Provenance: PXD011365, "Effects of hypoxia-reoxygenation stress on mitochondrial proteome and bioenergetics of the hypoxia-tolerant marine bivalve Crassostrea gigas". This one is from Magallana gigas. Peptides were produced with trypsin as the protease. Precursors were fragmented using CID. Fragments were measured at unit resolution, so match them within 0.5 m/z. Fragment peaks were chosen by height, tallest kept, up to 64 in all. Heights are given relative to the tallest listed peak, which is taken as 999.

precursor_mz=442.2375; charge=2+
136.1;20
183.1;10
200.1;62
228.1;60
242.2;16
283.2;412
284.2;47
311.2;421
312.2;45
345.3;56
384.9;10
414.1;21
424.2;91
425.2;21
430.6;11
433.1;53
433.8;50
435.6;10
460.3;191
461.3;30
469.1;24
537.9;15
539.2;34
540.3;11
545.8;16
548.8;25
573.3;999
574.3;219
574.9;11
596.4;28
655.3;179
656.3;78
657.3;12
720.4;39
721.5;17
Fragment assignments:
345.3  y3
460.3  y4
573.3  y5
720.4  y6
311.2  b2
424.2  b3
539.2  b4
596.4  b5
283.2  a2
425.2  b3 isotope
461.3  y4 isotope
540.3  b4 isotope
574.3  y5 isotope
721.5  y6 isotope
Best candidate: YFIDGLR (prob. 99%)
Mods: none | Calculated mass: 882.4600 Da | Bond coverage: 5 of 6 | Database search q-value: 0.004 | Measured neutral mass: 882.460 Da